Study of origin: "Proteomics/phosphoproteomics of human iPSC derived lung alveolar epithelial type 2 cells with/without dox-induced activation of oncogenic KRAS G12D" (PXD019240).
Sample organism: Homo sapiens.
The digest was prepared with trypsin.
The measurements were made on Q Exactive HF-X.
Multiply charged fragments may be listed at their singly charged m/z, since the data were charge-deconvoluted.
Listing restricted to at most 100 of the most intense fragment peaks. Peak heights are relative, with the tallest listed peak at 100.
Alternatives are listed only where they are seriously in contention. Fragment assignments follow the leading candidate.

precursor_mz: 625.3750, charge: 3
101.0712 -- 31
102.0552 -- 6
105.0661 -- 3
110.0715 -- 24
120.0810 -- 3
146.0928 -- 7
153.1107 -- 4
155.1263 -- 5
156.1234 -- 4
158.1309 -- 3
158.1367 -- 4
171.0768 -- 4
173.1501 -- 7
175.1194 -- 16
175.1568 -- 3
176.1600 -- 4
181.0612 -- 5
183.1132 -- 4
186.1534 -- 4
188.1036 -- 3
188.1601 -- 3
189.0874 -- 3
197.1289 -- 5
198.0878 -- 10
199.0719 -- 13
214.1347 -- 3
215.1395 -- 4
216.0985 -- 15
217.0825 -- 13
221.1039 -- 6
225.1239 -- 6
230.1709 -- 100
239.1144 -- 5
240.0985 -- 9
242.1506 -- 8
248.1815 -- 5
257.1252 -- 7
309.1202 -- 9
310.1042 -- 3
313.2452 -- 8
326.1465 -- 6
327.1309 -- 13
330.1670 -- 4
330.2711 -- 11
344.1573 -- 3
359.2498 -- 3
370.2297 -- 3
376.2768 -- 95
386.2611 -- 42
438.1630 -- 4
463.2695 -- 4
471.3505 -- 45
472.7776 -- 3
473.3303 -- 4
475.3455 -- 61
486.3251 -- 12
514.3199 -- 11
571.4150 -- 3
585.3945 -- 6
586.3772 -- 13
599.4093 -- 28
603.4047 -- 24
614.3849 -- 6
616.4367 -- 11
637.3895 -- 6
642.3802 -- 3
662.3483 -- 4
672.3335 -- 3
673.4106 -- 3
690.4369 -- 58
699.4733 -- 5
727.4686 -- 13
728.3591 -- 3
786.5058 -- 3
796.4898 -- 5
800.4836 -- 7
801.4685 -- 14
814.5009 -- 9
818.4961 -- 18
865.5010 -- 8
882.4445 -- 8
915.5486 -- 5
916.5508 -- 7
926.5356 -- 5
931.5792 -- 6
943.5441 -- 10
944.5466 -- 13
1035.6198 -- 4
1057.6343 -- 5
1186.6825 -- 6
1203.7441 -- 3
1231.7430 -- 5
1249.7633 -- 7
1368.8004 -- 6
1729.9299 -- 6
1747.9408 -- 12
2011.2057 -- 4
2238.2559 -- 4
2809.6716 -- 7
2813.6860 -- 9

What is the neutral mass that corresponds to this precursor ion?
Result 1873.103 Da; calc: (m/z − 1.00728) × 3.

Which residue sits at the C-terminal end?
K, that is, lysine.

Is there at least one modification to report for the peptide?
Yes, the peptide is modified: a TMT 6/10/11-plex tag on K2 and a TMT 6/10/11-plex tag on K12.

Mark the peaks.
376.2768  y1+
475.3455  y2+
603.4047  y3+
690.4369  y4+
818.4961  y5+
931.5792  y6+
471.3505  b2+
599.4093  b3+
727.4686  b4+
814.5009  b5+
943.5441  b6+
359.2498  y1-NH3+
585.3945  y3-H2O+
586.3772  y3-NH3+
673.4106  y4-NH3+
800.4836  y5-H2O+
801.4685  y5-NH3+
796.4898  b5-H2O+
463.2695  b6-H2O++
571.4150  a3+
699.4733  a4+
786.5058  a5+
915.5486  a6+
326.1465  int QQS-H2O
330.1670  int SEL
344.1573  int QQS
614.3849  int K[TMT6plex]QQ
101.0712  imm. Q
102.0552  imm. E
230.1709  tag ion

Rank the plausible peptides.
1. LK[TMT6plex]QQSELQSQVK[TMT6plex] [almost certain]

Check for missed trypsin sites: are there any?
The enzyme failed to cut after K2, giving a count of 1.

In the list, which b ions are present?
b2, b3, b4, b5 and b6.

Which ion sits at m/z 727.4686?
The ion b4+ gives the peak at m/z 727.4686; it corresponds to the first 4 residues (LKQQ), charge 1+.